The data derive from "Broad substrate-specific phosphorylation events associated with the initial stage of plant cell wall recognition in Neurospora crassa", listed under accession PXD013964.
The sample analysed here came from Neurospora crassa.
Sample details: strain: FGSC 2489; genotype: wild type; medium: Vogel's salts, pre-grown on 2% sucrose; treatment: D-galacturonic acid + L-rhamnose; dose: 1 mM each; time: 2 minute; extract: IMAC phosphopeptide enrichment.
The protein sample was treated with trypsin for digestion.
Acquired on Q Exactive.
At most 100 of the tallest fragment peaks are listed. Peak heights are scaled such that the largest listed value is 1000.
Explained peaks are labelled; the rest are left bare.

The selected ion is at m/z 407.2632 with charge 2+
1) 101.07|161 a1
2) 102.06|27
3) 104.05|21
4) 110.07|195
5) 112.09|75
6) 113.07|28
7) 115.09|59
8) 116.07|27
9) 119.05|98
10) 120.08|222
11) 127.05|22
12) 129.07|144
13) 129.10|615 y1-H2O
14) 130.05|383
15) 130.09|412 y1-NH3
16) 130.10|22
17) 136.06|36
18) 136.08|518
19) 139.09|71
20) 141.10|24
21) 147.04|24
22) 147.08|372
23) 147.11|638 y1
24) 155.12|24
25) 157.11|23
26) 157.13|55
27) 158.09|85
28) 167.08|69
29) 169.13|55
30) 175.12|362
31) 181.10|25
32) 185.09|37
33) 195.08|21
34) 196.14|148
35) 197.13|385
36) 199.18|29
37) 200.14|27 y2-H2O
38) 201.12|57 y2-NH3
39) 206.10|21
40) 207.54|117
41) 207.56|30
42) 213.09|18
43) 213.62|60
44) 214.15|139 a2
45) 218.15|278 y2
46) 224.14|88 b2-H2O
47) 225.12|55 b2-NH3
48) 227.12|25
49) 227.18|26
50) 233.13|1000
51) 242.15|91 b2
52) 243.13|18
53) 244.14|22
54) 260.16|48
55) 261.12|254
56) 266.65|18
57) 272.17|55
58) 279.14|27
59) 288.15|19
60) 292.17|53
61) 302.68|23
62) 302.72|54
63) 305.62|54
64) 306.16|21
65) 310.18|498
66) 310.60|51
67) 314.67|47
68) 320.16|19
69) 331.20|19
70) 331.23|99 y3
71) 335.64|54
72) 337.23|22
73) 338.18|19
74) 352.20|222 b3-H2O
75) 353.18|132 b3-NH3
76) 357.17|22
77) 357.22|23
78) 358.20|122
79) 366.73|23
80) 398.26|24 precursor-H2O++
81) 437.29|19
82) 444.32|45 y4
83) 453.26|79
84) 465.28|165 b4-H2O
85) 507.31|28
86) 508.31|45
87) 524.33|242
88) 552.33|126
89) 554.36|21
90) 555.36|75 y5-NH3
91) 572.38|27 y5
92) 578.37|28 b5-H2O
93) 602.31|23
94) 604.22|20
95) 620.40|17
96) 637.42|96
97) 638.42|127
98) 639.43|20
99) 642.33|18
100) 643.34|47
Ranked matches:
1) QIQIIAK - 0.99
Molecular formula: C37H68N10O10 | Intensity explained: 31% | Species: Neurospora crassa | Order not shown by the fragments: Q1-I2